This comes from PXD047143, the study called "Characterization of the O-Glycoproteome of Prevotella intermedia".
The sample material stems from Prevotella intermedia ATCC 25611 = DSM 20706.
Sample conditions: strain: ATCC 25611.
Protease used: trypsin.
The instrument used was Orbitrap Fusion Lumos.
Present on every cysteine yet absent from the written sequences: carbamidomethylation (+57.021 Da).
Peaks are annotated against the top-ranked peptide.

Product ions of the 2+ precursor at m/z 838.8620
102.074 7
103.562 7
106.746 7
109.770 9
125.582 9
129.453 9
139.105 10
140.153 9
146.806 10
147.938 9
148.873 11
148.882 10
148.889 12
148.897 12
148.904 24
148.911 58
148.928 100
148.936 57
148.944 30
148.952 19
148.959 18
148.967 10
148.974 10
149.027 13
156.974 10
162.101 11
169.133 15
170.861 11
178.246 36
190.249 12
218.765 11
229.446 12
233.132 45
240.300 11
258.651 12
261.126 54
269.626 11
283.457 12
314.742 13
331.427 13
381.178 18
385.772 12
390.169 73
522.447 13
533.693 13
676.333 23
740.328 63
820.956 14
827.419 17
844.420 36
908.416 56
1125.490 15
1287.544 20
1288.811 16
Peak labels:
381.178,y3
740.328,y6
908.416,y8
1287.544,y11
261.126,b2
390.169,b3
676.333,y6-CH4SO
844.420,y8-CH4SO
233.132,a2
Match: M[Oxidation]LEYSEPAPFDM[Oxidation]SK [0.90]
Molecular formula: C73H109N15O26S2
Error: -0.9 ppm
Cleavages seen: 5 of 13
Order taken from the database: M1-L2, Y4-E6, P7-A8, P9-D11, M12-K14